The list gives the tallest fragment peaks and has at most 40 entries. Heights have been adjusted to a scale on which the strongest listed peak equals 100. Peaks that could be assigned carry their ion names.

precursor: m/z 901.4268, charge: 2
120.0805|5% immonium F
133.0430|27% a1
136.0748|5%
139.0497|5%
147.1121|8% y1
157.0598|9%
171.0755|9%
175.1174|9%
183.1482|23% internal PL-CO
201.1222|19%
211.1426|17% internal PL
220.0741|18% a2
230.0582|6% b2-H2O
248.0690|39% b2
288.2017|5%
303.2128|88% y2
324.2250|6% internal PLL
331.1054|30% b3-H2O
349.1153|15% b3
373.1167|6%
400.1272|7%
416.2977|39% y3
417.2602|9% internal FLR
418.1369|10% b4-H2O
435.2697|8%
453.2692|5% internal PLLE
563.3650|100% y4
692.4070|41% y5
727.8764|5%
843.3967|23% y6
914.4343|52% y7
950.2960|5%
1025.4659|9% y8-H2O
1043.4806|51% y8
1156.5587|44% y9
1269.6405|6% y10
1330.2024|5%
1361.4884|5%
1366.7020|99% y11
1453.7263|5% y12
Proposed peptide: C(cam)STSPLLEAC(triox)EFLRK
Estimated probability: 0.90
Modified residues: carbamidomethylation on C1 and trioxidation on C10 | Elemental formula: C75H124N20O27S2 | Calculated mass: 1800.8386 Da | Mass error: +0.2 ppm | Explained intensity: 88% | Bonds covered: 13 of 14 | Source protein: Lactotransferrin (LTF, P02788) | Position in protein: 696-710 | Measured neutral mass: 1800.839 Da | Order not shown by the fragments: C1-S2

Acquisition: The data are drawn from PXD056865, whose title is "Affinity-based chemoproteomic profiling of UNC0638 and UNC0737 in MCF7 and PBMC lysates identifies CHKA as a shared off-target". Organism of origin: Homo sapiens. Sample conditions: strain: peripheral blood mononuclear cells; material: whole cell lysate; extract: affinity pull-down on immobilised UNC0965 (biotinylated UNC0638). The digestion used trypsin. Note that the instrument was Q Exactive. Multiply charged fragments may be listed at their singly charged m/z, since the data were charge-deconvoluted.